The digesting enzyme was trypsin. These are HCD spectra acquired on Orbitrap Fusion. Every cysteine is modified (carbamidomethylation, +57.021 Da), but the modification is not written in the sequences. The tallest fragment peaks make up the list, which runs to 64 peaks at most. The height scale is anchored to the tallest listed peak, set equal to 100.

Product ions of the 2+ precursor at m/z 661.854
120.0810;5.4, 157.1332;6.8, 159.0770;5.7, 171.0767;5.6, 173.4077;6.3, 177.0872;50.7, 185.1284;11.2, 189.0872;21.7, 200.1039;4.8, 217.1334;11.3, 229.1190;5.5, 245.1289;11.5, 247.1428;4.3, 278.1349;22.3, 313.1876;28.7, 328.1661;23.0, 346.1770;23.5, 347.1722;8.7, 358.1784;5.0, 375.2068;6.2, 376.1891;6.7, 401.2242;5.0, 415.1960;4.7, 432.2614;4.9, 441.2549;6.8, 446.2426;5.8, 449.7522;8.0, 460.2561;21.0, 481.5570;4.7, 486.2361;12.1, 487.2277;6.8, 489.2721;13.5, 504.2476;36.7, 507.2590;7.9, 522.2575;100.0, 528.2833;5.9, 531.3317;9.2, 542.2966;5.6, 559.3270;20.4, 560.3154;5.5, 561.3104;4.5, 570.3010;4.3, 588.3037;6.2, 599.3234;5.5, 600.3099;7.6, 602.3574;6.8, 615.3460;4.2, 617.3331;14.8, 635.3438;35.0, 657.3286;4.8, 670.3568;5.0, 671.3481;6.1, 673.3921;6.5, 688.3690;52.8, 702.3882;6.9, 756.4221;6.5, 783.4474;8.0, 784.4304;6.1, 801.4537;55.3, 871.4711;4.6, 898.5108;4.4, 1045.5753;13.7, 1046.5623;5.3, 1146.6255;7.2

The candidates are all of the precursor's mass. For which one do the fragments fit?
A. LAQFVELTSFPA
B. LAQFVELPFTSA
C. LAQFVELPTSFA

B = LAQFVELPFTSA. Compare the matched b and y ions: 8 for A, 13 for B and 9 for C.

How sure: confident, 99%
Peak annotations: 522.2575 is y5, 801.4537 is b7, 688.3690 is b6, 177.0872 is y2, 504.2476 is y5-H2O, 635.3438 is y6, 313.1876 is b3, 346.1770 is internal PFT, 328.1661 is internal PFT-H2O, 278.1349 is y3, 189.0872 is internal TS, 460.2561 is b4, 559.3270 is b5, 617.3331 is y6-H2O, 1045.5753 is b9, 489.2721 is internal FVEL, 245.1289 is internal PF, 217.1334 is internal PF-CO, 185.1284 is b2, 531.3317 is a5, 347.1722 is internal AQF, 783.4474 is b7-H2O, 1146.6255 is b10, 157.1332 is a2, 376.1891 is internal FVE, 375.2068 is internal QFV, 671.3481 is b6-NH3, 784.4304 is b7-NH3, 446.2426 is internal AQFV, 159.0770 is y2-H2O, 171.0767 is internal TS-H2O, 542.2966 is b5-NH3, 229.1190 is internal VE, 120.0810 is imm(F), 358.1784 is internal FVE-H2O, 670.3568 is b6-H2O, 432.2614 is a4, 200.1039 is internal AQ, 898.5108 is b8, 247.1428 is internal FV